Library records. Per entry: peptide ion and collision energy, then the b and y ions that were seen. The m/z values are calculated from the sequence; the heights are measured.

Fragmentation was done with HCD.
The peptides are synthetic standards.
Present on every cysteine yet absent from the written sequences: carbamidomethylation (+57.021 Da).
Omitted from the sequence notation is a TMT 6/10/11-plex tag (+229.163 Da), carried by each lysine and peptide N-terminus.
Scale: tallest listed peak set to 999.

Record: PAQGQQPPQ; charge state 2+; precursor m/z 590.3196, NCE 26
244.129 120 y2
341.182 999 y3
398.260 20 b2
469.241 20 y4
526.319 30 b3
583.340 20 b4
711.399 130 b5
839.457 859 b6
936.510 20 b7

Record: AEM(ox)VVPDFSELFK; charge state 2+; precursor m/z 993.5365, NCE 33
301.207 160 b1
376.276 390 y1
430.250 310 b2
523.344 250 y2
577.285 180 b3
636.428 200 y3
676.354 270 b4
765.471 70 y4
775.422 320 b5
852.503 90 y5
987.502 80 b7
999.571 330 y6
1114.598 50 y7
1211.651 999 y8
1310.719 190 y9
1350.645 40 b10
1409.788 70 y10

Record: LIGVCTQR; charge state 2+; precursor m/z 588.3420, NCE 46
175.119 749 y1
303.178 110 y2
343.254 719 b1
404.225 90 y3
456.338 320 b2
513.360 999 b3
564.256 70 y4
612.428 360 b4
720.346 170 y6
772.459 110 b5
833.430 130 y7

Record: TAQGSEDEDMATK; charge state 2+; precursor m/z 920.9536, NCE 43
331.218 999 b1
376.276 799 y1
402.255 759 b2
477.323 589 y2
530.314 529 b3
548.361 380 y3
587.335 220 b4
674.367 140 b5
679.401 549 y4
794.428 130 y5
803.410 150 b6
918.437 370 b7
923.471 120 y6
1047.479 60 b8
1162.506 400 b9
1293.547 90 b10

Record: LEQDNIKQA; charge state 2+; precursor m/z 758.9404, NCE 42
218.114 20 y2
343.254 739 b1
472.297 699 b2
575.371 729 y3
600.355 210 b3
650.387 220 b7++
688.456 170 y4
714.417 110 b8++
715.382 999 b4
802.498 260 y5
829.425 759 b5
917.525 90 y6
942.509 300 b6
1045.584 80 y7
1174.627 100 y8

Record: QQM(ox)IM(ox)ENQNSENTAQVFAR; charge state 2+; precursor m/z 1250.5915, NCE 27
175.119 999 y1
358.229 999 b1
393.224 999 y3
486.287 500 b2
746.407 500 b4
906.479 500 y8

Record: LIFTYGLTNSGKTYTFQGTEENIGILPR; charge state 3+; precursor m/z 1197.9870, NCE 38
175.119 140 y1
272.172 220 y2
343.254 999 b1
385.256 110 y3
456.338 679 b2
555.361 170 y5
603.407 400 b3
704.454 300 b4
782.488 140 y7
867.518 110 b5
877.516 140 b12++
911.531 140 y8
924.539 180 b6
928.040 120 b13++
1009.572 90 b14++
1037.623 80 b7
1040.573 60 y9
1127.107 90 y18++
1133.630 80 b16++
1141.621 70 y10
1170.624 70 y19++
1197.659 629 b17++
1326.701 80 y12
1363.222 80 y23++

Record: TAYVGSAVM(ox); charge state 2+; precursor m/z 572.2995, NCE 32
166.053 859 y1
265.122 300 y2
331.218 30 b1
402.255 100 b2
565.318 500 b3
664.387 320 b4
721.408 290 b5
808.440 579 b6
879.477 999 b7
978.546 330 b8

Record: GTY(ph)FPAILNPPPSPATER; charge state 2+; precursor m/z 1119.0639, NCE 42
175.119 330 y1
287.192 260 b1
304.162 70 y2
388.239 450 b2
405.209 40 y3
476.246 30 y4
573.299 260 y5
631.269 400 b3
660.331 40 y6
757.384 170 y7
778.337 579 b4
854.437 350 y8
875.390 80 b5
946.427 410 b6
951.489 999 y9
1059.511 180 b7
1065.532 190 y10
1172.595 50 b8
1178.616 170 y11
1286.638 90 b9
1291.700 80 y12
1362.738 40 y13
1459.790 230 y14
1606.859 40 y15

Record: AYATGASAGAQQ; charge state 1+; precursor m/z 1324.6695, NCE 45
147.076 20 y1
301.207 999 b1
464.271 549 b2
535.308 260 b3
636.355 110 b4
693.377 140 b5
764.414 40 b6
851.446 30 b7

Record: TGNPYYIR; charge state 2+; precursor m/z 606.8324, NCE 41
175.119 490 y1
288.203 60 y2
331.218 70 b1
388.239 90 b2
451.266 50 y3
502.282 999 b3
599.335 90 b4
614.330 20 y4
711.382 140 y5
762.398 290 b5
825.425 20 y6
882.447 100 y7
925.462 90 b6

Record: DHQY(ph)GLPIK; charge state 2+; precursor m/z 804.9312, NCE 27
345.197 949 b1
376.276 699 y1
482.256 340 b2
489.360 50 y2
586.413 999 y3
610.315 180 b3
632.836 280 y8++
699.497 50 y4
853.344 140 b4
910.366 50 b5
999.548 110 y6
1023.450 450 b6
1120.503 20 b7
1127.606 40 y7
1233.587 220 b8
1264.665 320 y8